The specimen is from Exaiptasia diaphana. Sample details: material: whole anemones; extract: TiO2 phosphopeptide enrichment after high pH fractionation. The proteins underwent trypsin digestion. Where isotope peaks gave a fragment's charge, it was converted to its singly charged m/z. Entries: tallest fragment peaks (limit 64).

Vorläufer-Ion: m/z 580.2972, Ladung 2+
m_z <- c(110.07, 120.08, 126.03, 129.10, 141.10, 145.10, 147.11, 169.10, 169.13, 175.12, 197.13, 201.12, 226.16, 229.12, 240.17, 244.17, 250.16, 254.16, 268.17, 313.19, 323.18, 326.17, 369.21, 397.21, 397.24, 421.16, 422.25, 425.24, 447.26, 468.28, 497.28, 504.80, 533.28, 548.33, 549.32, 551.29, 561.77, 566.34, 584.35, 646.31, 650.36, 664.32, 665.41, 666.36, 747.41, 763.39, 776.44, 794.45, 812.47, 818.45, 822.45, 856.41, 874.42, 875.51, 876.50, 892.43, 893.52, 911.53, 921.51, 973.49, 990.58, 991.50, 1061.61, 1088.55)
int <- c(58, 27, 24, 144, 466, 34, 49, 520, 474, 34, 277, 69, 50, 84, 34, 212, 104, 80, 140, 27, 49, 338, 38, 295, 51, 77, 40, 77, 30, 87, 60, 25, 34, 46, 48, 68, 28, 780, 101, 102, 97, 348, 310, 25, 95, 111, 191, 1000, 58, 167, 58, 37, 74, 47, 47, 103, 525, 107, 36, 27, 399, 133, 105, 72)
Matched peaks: y1 +K (147.11), y2 +P (244.17), y5 +PRS(ph) (664.32), y6 +V (763.39), y7 +E (892.43), y8 +V (991.50), y9 +P (1088.55), b2 +AP (169.10), b3 +V (268.17), b4 +E (397.21), y1-H2O (129.10), y2-H2O (226.16), y3-H3PO4 (313.19), y5-H3PO4 (566.34), y5-H2O (646.31), y6-H3PO4 (665.41), y7-H3PO4 (794.45), y7-H2O (874.42), y8-H3PO4 (893.52), y8-H2O (973.49), y8-H3PO4++ (447.26), y9-H3PO4 (990.58), b3-H2O (250.16), b8-H3PO4 (818.45), a2 (141.10), a3 (240.17), a4 (369.21), int. PV-CO (169.13), int. PV (197.13), int. VE-CO (201.12), int. VE (229.12), int. PR (254.16), int. PVE (326.17), int. PRS(ph) (421.16), int. PVEV (425.24)
Potential peptides:
#1 APVEVPRS(ph)PK, probability 99%
Modified residues: phosphorylation on S8 | Chemical formula: C48H83N14O17P | Neutral mass: 1158.580 Da | Residues the ladder does not order: P6-S8